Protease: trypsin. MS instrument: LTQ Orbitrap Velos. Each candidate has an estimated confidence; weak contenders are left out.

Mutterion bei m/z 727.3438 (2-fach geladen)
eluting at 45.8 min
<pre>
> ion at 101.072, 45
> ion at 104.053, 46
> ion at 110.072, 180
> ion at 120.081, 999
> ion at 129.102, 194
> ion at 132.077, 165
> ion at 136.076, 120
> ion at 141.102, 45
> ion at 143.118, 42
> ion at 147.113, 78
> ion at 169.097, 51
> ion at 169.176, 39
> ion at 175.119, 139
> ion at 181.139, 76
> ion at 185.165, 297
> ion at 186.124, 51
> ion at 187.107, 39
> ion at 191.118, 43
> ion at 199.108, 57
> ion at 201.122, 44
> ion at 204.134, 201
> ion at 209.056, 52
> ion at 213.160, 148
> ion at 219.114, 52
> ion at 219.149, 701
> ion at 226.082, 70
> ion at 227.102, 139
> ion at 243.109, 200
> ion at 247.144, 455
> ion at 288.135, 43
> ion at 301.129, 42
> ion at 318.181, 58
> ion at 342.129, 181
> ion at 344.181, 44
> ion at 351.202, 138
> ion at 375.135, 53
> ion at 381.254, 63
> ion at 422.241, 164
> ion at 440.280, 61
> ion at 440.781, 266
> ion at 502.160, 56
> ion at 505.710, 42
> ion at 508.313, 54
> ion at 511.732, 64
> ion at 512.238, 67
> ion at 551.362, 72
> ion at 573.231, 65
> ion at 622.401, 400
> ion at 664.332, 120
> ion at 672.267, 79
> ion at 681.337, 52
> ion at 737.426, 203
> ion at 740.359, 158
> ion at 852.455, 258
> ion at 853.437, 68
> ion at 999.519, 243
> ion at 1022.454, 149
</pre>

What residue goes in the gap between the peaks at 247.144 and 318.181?
The observed gap, 71.037, agrees with the residue mass of alanine (A), 71.037.

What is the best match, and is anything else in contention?
VFANPEDC[Carbamidomethyl]VAFGK (very high)

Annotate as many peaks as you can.
ion	m/z
imm. F	120.08
a(2)	219.15
b(2)	247.14
y(2)	204.13
y(1)-18	129.10
int. PED	342.13
y(4)	422.24
y(9)	1022.45
y(3)	351.20
int. PEDC[Carbamidomethyl]VA	672.27
y(1)	147.11
y(9)^2+ 13C	512.24
y(9)^2+	511.73
b(3)	318.18
int. PEDC[Carbamidomethyl]	502.16
int. DC[Carbamidomethyl]V	375.14
y(6)	681.34
y(2)-18	186.12
y(2)-17	187.11

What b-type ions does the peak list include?
b2 and b3.